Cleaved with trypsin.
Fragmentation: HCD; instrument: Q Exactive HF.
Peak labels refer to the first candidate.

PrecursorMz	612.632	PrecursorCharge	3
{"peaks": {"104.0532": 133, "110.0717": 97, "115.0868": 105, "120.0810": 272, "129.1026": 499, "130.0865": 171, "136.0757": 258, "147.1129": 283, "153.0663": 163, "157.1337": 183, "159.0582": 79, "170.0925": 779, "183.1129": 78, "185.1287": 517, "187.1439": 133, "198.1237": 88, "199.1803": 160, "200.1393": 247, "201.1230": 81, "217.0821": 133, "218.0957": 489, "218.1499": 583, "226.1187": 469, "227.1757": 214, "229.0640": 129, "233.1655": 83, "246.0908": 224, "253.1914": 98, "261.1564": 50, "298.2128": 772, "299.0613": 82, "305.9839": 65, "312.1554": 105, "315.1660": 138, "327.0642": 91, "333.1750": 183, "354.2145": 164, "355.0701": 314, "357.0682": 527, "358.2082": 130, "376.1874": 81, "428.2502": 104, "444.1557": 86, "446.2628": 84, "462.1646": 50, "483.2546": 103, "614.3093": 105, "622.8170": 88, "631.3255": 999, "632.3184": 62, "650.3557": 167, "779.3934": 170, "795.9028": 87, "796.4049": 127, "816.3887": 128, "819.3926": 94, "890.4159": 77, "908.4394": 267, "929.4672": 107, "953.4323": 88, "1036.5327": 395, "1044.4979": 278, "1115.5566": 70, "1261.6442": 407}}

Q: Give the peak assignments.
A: {"y1": 147.1129, "y2": 218.1499, "y3": 333.1750, "y4": 446.2628, "y6": 650.3557, "y7": 779.3934, "y8": 908.4394, "y9": 1036.5327, "y11": 1261.6442, "y11^2+": 631.3255, "y14^2+": 795.9028, "b2": 246.0908, "b4": 462.1646, "y1-18": 129.1026, "y1-17": 130.0865, "y2-18": 200.1393, "y2-17": 201.1230, "y3-18": 315.1660, "y4-18": 428.2502, "y11-17^2+": 622.8170, "b2-17": 229.0640, "b4-18": 444.1557, "a2": 218.0957, "internal PQ-28": 198.1237, "internal DT": 217.0821, "internal PQ": 226.1187, "internal PQK": 354.2145, "internal FID": 376.1874, "internal PQKE": 483.2546, "imm. M": 104.0532, "imm. F": 120.0810, "y14^2+ isotope": 796.4049}

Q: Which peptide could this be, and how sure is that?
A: NMDTIPQKEEGFIDAK, confident, 99%

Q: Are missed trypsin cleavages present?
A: Cleavage was missed after K8, for a total of 1.

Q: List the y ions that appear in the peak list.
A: y1, y2, y3, y4, y6, y7, y8, y9, y11 and y14.

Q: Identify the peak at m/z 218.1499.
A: m/z 218.1499, ion y2, the last 2 residues (AK), charge 1+.

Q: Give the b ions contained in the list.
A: b2 and b4.